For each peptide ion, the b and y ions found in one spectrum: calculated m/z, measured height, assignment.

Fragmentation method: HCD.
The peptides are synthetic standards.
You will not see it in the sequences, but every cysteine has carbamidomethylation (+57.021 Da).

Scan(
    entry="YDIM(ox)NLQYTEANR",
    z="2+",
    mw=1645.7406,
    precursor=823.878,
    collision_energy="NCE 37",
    ions=[(881.411, 100.00, "y7"), (753.353, 96.00, "y6"), (1108.538, 74.02, "y9"), (175.119, 58.01, "y1"), (590.289, 46.00, "y5"), (360.199, 40.99, "y3"), (994.495, 40.99, "y8"), (279.098, 37.99, "b2"), (289.162, 23.00, "y2"), (392.182, 16.00, "b3"), (539.217, 14.00, "b4")]
)

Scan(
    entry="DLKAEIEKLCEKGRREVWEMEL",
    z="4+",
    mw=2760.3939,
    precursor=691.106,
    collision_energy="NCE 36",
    ions=[(132.102, 100.00, "y1"), (802.403, 45.83, "y19^3"), (861.409, 39.58, "y13^2"), (917.951, 39.58, "y14^2"), (845.102, 37.50, "y20^3"), (229.118, 33.33, "b2"), (428.250, 27.08, "b4"), (790.746, 27.08, "b19^3"), (981.998, 27.08, "y15^2"), (557.293, 25.00, "b5"), (877.440, 22.91, "b21^3"), (1046.519, 20.84, "y16^2"), (834.426, 18.75, "b20^3"), (1103.061, 16.66, "y17^2"), (670.377, 12.50, "b6"), (716.872, 12.50, "y11^2"), (781.393, 12.50, "y12^2"), (1203.101, 10.42, "y19^2"), (778.724, 8.33, "y18^3"), (799.420, 8.33, "b7"), (261.145, 6.25, "y2"), (357.213, 6.25, "b3"), (655.001, 6.25, "y15^3"), (735.710, 6.25, "y17^3"), (1167.583, 6.25, "y18^2"), (392.185, 4.17, "y3"), (652.824, 4.17, "y10^2"), (665.340, 4.17, "b11^2"), (913.999, 4.17, "b15^2"), (520.803, 2.08, "b9^2")]
)

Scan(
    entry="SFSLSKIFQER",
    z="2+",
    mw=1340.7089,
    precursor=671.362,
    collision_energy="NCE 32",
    ions=[(907.500, 100.00, "y7"), (692.373, 91.99, "y5"), (820.468, 58.01, "y6"), (175.119, 56.98, "y1"), (1107.616, 54.98, "y9"), (579.289, 54.00, "y4"), (554.311, 47.00, "y9^2"), (322.140, 40.99, "b3"), (235.108, 39.99, "b2"), (1020.584, 18.01, "y8"), (627.846, 15.00, "y10^2"), (454.253, 13.00, "y7^2"), (510.795, 12.00, "y8^2"), (432.220, 11.00, "y3"), (522.256, 8.00, "b5")]
)

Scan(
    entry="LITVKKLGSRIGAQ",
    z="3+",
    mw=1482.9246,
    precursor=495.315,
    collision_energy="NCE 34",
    ions=[(629.385, 100.00, "y12^2"), (801.458, 72.02, "y8"), (688.374, 66.99, "y7"), (529.327, 62.99, "y10^2"), (929.553, 47.00, "y9"), (227.175, 29.00, "b2"), (147.076, 27.00, "y1"), (685.928, 26.00, "y13^2"), (465.280, 17.00, "y9^2"), (578.862, 14.00, "y11^2"), (1057.648, 14.00, "y10"), (631.352, 9.00, "y6"), (328.223, 6.00, "b3"), (669.435, 5.00, "b13^2"), (218.114, 3.00, "y2"), (388.219, 3.00, "y4"), (544.320, 3.00, "y5"), (683.481, 3.00, "b6"), (275.135, 2.00, "y3"), (633.916, 2.00, "b12^2"), (548.864, 1.00, "b10^2")]
)

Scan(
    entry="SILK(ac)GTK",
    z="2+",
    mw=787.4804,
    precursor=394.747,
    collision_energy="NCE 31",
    ions=[(588.372, 100.00, "y5"), (475.287, 33.01, "y4"), (305.182, 31.01, "y3"), (201.123, 17.00, "b2"), (147.113, 6.00, "y1"), (248.160, 5.00, "y2"), (294.689, 5.00, "y5^2"), (701.456, 3.00, "y6")]
)

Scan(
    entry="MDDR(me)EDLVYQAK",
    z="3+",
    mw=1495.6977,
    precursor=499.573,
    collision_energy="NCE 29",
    ions=[(683.336, 100.00, "y11^2"), (509.272, 46.00, "y4"), (776.288, 30.00, "b6"), (625.822, 28.00, "y10^2"), (889.372, 26.00, "b7"), (608.340, 22.00, "y5"), (218.150, 14.00, "y2"), (388.648, 8.00, "b6^2"), (568.309, 8.00, "y9^2"), (147.113, 6.00, "y1"), (346.208, 6.00, "y3"), (721.424, 6.00, "y6"), (988.440, 4.00, "b8"), (247.075, 3.00, "b2"), (255.140, 3.00, "y4^2"), (304.674, 3.00, "y5^2")]
)

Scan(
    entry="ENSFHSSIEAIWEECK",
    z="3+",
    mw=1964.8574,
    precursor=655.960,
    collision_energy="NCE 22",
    ions=[(751.308, 100.00, "y5"), (551.744, 36.01, "b10^2"), (1102.480, 33.01, "b10"), (376.158, 25.00, "y5^2"), (565.229, 25.00, "y4"), (864.392, 22.00, "y6"), (1215.564, 16.00, "b11"), (432.700, 15.00, "y6^2"), (935.429, 15.00, "y7"), (516.225, 11.00, "b9^2"), (608.286, 10.00, "b11^2"), (861.893, 10.00, "y14^2"), (1031.443, 9.00, "b9"), (1064.472, 8.00, "y8"), (436.186, 7.00, "y3"), (701.325, 7.00, "b12^2"), (468.218, 5.00, "y7^2"), (902.400, 5.00, "b8"), (147.113, 4.00, "y1"), (307.143, 4.00, "y2"), (532.740, 4.00, "y8^2"), (765.847, 2.00, "b13^2"), (918.915, 2.00, "y15^2"), (244.093, 1.00, "b2"), (451.704, 1.00, "b8^2"), (789.316, 1.00, "b7")]
)

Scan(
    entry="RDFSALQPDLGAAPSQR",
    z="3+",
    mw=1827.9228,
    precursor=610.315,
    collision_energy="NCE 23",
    ions=[(818.416, 100.00, "b7"), (506.265, 87.99, "y10^2"), (686.358, 62.01, "y7"), (1011.522, 47.00, "y10"), (487.262, 43.99, "y4"), (577.273, 35.01, "b5"), (690.357, 29.00, "b6"), (558.299, 27.00, "y5"), (600.804, 24.00, "b11^2"), (345.682, 17.00, "b6^2"), (629.337, 17.00, "y6"), (1030.495, 17.00, "b9"), (636.323, 16.00, "b12^2"), (799.442, 13.00, "y8"), (409.711, 11.00, "b7^2"), (572.293, 11.00, "b10^2"), (244.135, 8.00, "y4^2"), (671.841, 8.00, "b13^2"), (515.751, 5.00, "b9^2"), (400.225, 4.00, "y8^2"), (570.294, 4.00, "y11^2"), (914.469, 4.00, "y9"), (279.653, 3.00, "y5^2"), (915.468, 2.00, "b8"), (1143.579, 2.00, "b10"), (1271.638, 1.00, "b12"), (1342.675, 1.00, "b13")]
)

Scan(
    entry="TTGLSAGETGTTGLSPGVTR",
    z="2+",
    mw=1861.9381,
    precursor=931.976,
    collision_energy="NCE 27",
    ions=[(1332.675, 100.00, "y14"), (1146.611, 77.00, "y12"), (529.309, 66.99, "y5"), (1490.745, 62.99, "y16"), (616.341, 56.01, "y6"), (1403.713, 46.00, "y15"), (1045.564, 43.99, "y11"), (786.447, 35.01, "y8"), (887.495, 33.01, "y9"), (988.542, 24.00, "y10"), (260.124, 22.00, "b3"), (1275.654, 18.99, "y13"), (717.341, 13.00, "b8"), (745.876, 11.00, "y16^2"), (203.103, 10.00, "b2"), (460.240, 10.00, "b5"), (830.929, 10.00, "y18^2"), (373.208, 9.00, "b4"), (875.411, 9.00, "b10"), (1334.643, 9.00, "b15"), (276.167, 8.00, "y2")]
)

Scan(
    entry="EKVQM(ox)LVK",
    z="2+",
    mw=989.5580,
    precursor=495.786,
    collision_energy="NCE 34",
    ions=[(147.113, 100.00, "y1"), (733.428, 86.33, "y6"), (634.359, 49.46, "y5"), (246.181, 37.89, "y2"), (431.265, 28.42, "y7^2"), (506.301, 27.37, "y4"), (357.213, 22.11, "b3"), (359.265, 13.68, "y3"), (258.145, 10.53, "b2"), (745.391, 9.47, "b6"), (632.307, 7.37, "b5"), (844.460, 4.21, "b7"), (316.657, 3.16, "b5^2"), (485.272, 3.16, "b4"), (861.523, 3.16, "y7")]
)

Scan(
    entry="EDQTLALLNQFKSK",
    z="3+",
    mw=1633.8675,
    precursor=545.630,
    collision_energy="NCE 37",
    ions=[(751.410, 100.00, "y6"), (864.494, 77.00, "y7"), (509.308, 49.00, "y4"), (234.145, 40.99, "y2"), (1048.615, 40.99, "y9"), (977.578, 34.01, "y8"), (362.240, 32.01, "y3"), (524.811, 31.01, "y9^2"), (489.293, 26.00, "y8^2"), (432.751, 24.00, "y7^2"), (637.367, 24.00, "y5"), (147.113, 12.00, "y1"), (376.208, 12.00, "y6^2"), (581.353, 9.00, "y10^2"), (373.135, 7.00, "b3"), (245.077, 6.00, "b2"), (1161.699, 3.00, "y10"), (587.267, 2.00, "b5"), (631.877, 2.00, "y11^2"), (658.304, 2.00, "b6")]
)

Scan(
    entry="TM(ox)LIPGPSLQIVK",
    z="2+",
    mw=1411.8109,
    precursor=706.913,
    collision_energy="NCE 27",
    ions=[(938.567, 100.00, "y9"), (362.174, 48.00, "b3"), (249.090, 20.00, "b2"), (475.258, 17.00, "b4"), (1051.651, 5.00, "y10"), (1164.735, 5.00, "y11"), (469.787, 2.00, "y9^2"), (784.493, 2.00, "y7"), (841.514, 2.00, "y8")]
)